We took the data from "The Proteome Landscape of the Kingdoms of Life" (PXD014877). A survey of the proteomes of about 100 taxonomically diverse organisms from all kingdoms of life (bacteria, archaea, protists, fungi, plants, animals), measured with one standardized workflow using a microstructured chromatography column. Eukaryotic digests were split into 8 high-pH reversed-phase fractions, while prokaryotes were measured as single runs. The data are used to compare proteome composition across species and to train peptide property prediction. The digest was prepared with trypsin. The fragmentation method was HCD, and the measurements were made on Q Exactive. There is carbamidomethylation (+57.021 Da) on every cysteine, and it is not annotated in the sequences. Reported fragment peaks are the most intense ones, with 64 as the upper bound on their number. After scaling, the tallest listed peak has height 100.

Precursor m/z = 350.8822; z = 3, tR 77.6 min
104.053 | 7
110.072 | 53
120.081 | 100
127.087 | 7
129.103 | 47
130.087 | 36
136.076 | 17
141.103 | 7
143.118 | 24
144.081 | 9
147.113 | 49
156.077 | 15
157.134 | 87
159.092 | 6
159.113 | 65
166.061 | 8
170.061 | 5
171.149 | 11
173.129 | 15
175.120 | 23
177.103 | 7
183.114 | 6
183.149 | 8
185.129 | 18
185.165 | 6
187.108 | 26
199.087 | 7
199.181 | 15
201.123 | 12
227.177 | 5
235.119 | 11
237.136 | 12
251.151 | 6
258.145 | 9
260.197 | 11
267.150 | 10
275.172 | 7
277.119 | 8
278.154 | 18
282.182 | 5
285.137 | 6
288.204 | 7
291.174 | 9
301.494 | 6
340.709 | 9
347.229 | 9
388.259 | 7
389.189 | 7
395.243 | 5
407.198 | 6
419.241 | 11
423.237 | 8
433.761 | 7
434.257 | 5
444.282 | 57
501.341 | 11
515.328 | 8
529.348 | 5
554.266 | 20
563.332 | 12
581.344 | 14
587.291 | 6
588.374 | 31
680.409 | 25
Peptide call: ALSVVHPSLK [99%]
Modifications: none | Formula: C48H83N13O13 | Theoretical neutral mass: 1049.6233 Da | Error: +1.4 ppm | Intensity explained: 42% | Cleavages seen: 7 of 9 | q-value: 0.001 | From protein: tRNA (adenine(58)-N(1))-methyltransferase (TRMT61B, A0A8V0Z9V7) | Position in protein: 289-298 | Species: Gallus gallus | Order taken from the database: A1-L2, S3-V4
Peak annotations: {"immonium H": 110.072, "y1-H2O": 129.103, "y1-NH3": 130.087, "y1": 147.113, "a2": 157.134, "b2": 185.129, "y2": 260.197, "y5(2+)": 291.174, "y6(2+)": 340.709, "y3": 347.229, "internal-SVVH": 423.237, "y8(2+)": 433.761, "y4": 444.282, "y5-H2O": 563.332, "y5": 581.344, "y6": 680.409}